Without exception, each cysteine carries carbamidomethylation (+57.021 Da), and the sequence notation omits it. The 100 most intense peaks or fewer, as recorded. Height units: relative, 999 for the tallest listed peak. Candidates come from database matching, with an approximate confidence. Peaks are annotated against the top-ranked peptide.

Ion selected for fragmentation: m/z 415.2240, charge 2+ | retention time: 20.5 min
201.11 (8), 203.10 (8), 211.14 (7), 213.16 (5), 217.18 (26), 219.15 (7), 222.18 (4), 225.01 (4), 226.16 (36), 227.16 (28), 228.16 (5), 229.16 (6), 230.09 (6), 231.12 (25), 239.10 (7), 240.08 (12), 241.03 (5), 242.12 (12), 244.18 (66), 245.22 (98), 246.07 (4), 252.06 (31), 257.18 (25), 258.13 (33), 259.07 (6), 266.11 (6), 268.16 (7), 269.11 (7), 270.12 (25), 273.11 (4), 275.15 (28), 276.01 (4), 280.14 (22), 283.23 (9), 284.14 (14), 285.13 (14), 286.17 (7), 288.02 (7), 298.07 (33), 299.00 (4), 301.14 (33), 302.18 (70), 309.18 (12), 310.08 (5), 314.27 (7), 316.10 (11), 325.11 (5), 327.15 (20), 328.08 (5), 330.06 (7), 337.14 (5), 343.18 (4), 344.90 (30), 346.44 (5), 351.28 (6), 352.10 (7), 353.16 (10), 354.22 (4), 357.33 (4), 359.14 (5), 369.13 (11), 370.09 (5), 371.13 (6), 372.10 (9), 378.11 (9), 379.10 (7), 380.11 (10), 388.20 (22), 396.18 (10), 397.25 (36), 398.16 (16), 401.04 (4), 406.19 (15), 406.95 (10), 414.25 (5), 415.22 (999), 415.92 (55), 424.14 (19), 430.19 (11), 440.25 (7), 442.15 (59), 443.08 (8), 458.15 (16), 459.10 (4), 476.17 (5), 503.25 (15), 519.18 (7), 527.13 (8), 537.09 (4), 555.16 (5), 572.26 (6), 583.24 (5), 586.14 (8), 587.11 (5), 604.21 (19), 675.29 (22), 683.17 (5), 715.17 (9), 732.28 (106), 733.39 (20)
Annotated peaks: 226.16 -> b3, 258.13 -> y2-NH3, 275.15 -> y2, 309.18 -> b4-H2O, 327.15 -> b4, 388.20 -> y3, 406.19 -> p-H2O^2, 424.14 -> b5-H2O, 442.15 -> b5, 443.08 -> b5 iso1, 503.25 -> y4, 555.16 -> b6, 604.21 -> y5, 675.29 -> y6, 732.28 -> y7, 733.39 -> y7 iso1
Rank 1: PGATDIQK [very high, 99%]
Modifications: none
Elemental formula: C35H60N10O13
Theoretical neutral mass: 828.4341 Da
Explained intensity: 17%
Cleavages seen: 6 of 7
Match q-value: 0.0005
Protein match: Cell wall-associated protease (wprA, P54423)
Location: 64-71
Species: Bacillus subtilis
Termini: one end was not made by the enzyme
Order not fixed by the main ion series: Q7-K8

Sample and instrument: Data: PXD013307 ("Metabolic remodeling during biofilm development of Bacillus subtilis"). The biological material was derived from Bacillus subtilis subsp. subtilis NCIB 3610 = ATCC 6051 = DSM 10. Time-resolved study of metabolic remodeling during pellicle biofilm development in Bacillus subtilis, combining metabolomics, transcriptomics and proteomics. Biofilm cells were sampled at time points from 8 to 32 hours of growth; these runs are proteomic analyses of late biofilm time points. Recorded for this sample: strain: NCIB 3610; material: pellicle biofilm cells; time: 32 h. Enzymatic digestion was performed using trypsin. The technique used to fragment the peptides was HCD. Low-resolution MS/MS; allow 0.5 m/z on fragment masses.